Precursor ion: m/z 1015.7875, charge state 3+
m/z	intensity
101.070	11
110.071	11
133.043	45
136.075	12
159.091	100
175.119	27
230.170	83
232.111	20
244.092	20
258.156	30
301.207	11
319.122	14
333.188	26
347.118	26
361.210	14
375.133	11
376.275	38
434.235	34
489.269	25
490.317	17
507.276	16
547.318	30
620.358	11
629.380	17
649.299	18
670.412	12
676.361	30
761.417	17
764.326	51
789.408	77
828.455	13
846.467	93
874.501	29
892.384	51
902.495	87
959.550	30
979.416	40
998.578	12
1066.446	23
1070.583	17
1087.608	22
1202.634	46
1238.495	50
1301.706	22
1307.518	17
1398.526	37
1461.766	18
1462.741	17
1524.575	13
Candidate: (tmt)-MQC(cam)DQSSGDC(cam)WC(cam)VDQLGLELTGTR
Estimated confidence: secure, 99%
Runners-up: none close
Modified residues: a TMT 6/10/11-plex tag on the N-terminus, carbamidomethylation on C3, carbamidomethylation on C10 and carbamidomethylation on C12; Calculated monoisotopic mass: 3044.3299 Da; Error: +3.5 ppm; Explained intensity: 70%; Bond coverage: 19 of 23; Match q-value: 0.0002; From protein: SPARC/osteonectin, cwcv and kazal like domains proteoglycan 2 (Spock2, A0ABK0M3A9); Species: Rattus norvegicus; Observed mass: 3044.341 Da; Order not shown by the fragments: G8-D9, W11-C12, G17-L18, G22-T23
Marked peaks: immonium Q (101.070), immonium C(cam) (133.043), immonium W (159.091), y1 (175.119), tag ion (230.170), int(DQ) (244.092), y2-18 (258.156), int(C(cam)W-28) (319.122), y3 (333.188), int(C(cam)W) (347.118), b1 (361.210), int(C(cam)VD) (375.133), y4 (434.235), b2 (489.269), y5 (547.318), b3 (649.299), y6 (676.361), b4 (764.326), y8-18 (828.455), y8 (846.467), b5 (892.384), y9 (959.550), b6 (979.416), b7 (1066.446), y10-17 (1070.583), y10 (1087.608), y11 (1202.634), b9 (1238.495), y12 (1301.706), b10 (1398.526)

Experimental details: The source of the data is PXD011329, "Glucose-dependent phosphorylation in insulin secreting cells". This one is from Rattus norvegicus. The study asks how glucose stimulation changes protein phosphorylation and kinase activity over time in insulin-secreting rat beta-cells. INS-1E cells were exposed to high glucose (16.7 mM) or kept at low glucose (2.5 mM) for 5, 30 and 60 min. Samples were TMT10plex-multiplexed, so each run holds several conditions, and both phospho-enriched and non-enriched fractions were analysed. The sample: strain: INS-1E; material: cell lysate; medium: Krebs-Ringer bicarbonate HEPES buffer; extract: TiO2 phosphopeptide-enriched; multiplexed conditions: high glucose 16.7 mM and low glucose 2.5 mM at 5, 30 and 60 min. Protease for the digest: trypsin. Instrument | LTQ Orbitrap Elite.